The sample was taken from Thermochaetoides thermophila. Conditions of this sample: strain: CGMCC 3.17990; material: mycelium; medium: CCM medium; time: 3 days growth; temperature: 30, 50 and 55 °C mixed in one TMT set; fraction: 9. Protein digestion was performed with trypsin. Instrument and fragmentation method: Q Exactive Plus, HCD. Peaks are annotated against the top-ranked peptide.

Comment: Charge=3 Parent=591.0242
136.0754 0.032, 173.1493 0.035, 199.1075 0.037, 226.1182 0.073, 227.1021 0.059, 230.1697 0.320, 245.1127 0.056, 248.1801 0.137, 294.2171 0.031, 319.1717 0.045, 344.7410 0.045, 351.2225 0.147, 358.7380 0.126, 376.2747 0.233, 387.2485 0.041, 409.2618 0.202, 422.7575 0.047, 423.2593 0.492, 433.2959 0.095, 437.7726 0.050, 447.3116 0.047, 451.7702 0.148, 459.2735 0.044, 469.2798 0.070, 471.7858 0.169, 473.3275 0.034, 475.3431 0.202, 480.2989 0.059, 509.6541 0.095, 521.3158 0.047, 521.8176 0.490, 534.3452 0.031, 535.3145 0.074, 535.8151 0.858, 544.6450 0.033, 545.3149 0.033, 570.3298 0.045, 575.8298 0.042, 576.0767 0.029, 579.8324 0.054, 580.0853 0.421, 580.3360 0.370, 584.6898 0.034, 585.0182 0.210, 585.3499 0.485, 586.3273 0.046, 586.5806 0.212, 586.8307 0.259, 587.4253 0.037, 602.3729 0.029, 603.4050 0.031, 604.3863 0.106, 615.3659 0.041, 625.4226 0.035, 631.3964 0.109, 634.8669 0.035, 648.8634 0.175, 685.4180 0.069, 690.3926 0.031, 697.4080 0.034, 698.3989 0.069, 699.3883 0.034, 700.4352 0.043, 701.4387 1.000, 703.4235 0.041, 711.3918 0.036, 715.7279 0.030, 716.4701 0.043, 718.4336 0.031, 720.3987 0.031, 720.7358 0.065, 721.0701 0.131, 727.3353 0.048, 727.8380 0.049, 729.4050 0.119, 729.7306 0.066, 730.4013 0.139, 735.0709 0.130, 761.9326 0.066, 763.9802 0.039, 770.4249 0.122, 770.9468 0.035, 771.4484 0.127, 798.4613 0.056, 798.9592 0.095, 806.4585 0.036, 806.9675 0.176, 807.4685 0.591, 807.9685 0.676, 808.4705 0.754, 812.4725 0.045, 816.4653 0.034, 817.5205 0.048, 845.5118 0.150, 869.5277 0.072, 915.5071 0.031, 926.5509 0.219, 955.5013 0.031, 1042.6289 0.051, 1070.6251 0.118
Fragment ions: 230.1697: cleaved tag, 294.2171: b1++, 351.2225: y4++, 358.7380: b2++, 376.2747: y1, 423.2593: b3++, 471.7858: b4++, 475.3431: y2, 535.8151: b5++, 575.8298: b6-NH3++, 585.0182: prec-H2O+++, 585.3499: prec-NH3+++, 587.4253: b1, 604.3863: y3, 648.8634: b7++, 698.3989: b8++, 701.4387: y4, 716.4701: b2, 812.4725: y5-NH3, 817.5205: a3, 845.5118: b3, 926.5509: y6, 1042.6289: a5, 1070.6251: b5
Ranked matches: {"(tmt)-K(tmt)EEPQPEVK(tmt)": 0.99}
Elemental formula: C71[13C]12H138N15[15N]3O23
Calculated mass: 1770.0496 Da
Bonds covered: 8 of 8
Measured neutral mass: 1770.051 Da
Residues the ladder does not order: none